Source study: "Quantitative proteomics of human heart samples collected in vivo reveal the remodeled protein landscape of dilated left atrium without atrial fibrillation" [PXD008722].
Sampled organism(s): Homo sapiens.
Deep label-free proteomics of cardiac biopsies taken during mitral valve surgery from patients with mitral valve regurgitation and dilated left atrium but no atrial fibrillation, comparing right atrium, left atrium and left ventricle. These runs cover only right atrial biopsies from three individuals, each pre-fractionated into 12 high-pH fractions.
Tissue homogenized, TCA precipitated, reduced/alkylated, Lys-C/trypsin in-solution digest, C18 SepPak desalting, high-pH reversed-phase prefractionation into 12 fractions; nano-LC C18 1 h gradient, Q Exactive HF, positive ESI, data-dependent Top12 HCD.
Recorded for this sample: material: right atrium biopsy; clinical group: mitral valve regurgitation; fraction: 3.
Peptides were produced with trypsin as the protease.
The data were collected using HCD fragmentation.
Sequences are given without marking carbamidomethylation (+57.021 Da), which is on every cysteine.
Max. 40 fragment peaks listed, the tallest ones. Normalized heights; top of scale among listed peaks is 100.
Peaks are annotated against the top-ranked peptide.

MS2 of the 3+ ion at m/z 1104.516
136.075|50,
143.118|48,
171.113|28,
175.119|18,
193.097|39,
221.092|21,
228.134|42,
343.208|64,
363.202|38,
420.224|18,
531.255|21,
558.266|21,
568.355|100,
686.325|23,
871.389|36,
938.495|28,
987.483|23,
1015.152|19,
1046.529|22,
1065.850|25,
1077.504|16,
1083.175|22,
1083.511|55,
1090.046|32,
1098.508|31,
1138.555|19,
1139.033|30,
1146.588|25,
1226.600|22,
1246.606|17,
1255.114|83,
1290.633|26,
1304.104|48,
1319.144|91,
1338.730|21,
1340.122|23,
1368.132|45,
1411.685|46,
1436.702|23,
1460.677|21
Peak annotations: no ion series assigned
Proposed sequence: no peptide assigned
Observed mass: 3310.526 Da